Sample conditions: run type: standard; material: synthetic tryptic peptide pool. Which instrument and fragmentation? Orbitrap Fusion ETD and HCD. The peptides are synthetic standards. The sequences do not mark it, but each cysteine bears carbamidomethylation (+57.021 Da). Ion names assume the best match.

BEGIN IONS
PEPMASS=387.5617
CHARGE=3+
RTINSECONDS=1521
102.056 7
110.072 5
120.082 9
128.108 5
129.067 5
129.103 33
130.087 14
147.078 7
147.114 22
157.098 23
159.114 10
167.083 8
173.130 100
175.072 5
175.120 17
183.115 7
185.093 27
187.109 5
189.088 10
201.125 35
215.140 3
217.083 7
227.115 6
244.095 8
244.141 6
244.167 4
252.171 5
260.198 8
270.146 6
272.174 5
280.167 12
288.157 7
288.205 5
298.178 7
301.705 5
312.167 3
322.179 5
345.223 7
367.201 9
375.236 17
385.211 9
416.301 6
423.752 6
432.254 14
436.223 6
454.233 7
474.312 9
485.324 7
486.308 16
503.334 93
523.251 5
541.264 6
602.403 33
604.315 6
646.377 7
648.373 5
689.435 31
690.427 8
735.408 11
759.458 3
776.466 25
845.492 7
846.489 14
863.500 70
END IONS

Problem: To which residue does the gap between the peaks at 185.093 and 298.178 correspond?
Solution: A difference of 113.085 is observed; it matches leucine or isoleucine (L/I), residue mass 113.084.

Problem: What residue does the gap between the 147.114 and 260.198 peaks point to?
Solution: The two peaks differ by 113.084; this matches leucine or isoleucine (L/I), residue mass 113.084.

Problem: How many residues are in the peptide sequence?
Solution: It contains 11 residues.

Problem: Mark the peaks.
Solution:
y1 +K: 147.114
y2 +L: 260.198
y3 +R: 416.301
y4 +S: 503.334
y4 2+: 252.171
y5 +V: 602.403
y5 2+: 301.705
y6 +S: 689.435
y6 2+: 345.223
y7 +S: 776.466
y8 +S: 863.500
y8 2+: 432.254
b2 +PS: 185.093
b3 +I: 298.178
b4 +S: 385.211
y1-H2O: 129.103
y1-NH3: 130.087
y4-H2O: 485.324
y4-NH3: 486.308
y8-H2O: 845.492
b2-H2O: 167.083
b3-H2O: 280.167
b4-H2O: 367.201
b5-H2O: 454.233
b6-H2O: 541.264
a2: 157.098
internal SS-CO: 147.078
internal SV-CO: 159.114
internal SI-CO: 173.130
internal SS: 175.072
internal SI-H2O: 183.115
internal SV: 187.109
internal SI: 201.125
internal SR: 244.141
internal SIS-H2O: 270.146
internal SIS: 288.157
y6 isotope: 690.427

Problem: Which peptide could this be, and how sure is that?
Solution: PSISSSVSRLK (prob. 99%)